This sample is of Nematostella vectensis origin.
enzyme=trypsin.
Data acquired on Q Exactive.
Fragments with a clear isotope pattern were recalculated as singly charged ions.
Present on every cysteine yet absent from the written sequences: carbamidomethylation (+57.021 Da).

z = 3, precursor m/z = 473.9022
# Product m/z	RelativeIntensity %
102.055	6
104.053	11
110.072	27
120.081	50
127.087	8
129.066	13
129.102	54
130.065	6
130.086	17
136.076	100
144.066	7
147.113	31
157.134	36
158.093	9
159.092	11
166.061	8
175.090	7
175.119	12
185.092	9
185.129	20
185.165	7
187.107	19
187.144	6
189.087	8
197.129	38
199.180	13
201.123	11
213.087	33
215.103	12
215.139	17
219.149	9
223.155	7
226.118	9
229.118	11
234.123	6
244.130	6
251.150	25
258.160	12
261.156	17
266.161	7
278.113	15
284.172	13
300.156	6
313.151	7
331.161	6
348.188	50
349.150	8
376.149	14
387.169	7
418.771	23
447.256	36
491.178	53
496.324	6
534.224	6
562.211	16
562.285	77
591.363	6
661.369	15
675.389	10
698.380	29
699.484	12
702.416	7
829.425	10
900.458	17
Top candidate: EIYNAMSDVLHK, 99%
Elemental formula: C62H98N16O20S
Backbone bonds with an ion: 6 of 11
Protein: Acyl-CoA dehydrogenase family member 10 (NEMVEDRAFT_v1g102677, A7S305)
Location: 356-367
Species: Nematostella vectensis
Neutral mass: 1418.685 Da
Stretches of unproven order: E1-N4, S7-D8, V9-L10
Annotated peaks:
102.055: a_1+
104.053: immonium M
110.072: immonium H
129.102: y_1-H2O+
130.086: y_1-NH3+
136.076: immonium Y
147.113: y_1+
215.139: a_2+
266.161: y_2-H2O+
284.172: y_2+
349.150: internal-YNA
496.324: y_4+
698.380: y_6+
829.425: y_7+
900.458: y_8+